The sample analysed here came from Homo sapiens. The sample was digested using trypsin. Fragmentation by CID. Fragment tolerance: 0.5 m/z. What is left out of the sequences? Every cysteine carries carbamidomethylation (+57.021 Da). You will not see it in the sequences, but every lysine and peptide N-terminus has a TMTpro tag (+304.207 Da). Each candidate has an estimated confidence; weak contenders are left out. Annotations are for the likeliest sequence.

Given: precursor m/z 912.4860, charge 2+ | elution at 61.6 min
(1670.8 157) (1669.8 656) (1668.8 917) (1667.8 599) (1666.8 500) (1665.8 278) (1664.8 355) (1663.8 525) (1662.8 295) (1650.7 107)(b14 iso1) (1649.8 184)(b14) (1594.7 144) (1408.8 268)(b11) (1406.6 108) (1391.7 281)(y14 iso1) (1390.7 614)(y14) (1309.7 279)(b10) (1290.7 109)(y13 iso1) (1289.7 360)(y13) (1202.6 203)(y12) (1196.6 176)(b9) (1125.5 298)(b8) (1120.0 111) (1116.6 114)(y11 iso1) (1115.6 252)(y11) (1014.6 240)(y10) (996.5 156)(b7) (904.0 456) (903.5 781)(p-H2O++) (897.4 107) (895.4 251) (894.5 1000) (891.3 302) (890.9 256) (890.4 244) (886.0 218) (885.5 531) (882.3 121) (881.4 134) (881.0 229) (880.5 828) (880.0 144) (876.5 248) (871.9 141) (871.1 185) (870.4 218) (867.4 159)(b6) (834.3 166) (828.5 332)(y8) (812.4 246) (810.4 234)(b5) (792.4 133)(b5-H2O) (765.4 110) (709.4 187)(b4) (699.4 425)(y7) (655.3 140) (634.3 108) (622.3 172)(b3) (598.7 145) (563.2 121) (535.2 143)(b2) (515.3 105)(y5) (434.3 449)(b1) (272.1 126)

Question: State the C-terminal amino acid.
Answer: Arginine (R).

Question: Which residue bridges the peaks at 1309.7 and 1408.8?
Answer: Gap: 99.1 | Match: valine (V) | Residue mass: 99.1

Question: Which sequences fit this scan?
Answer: ETSSTGEEALVAAVR, firm, 99%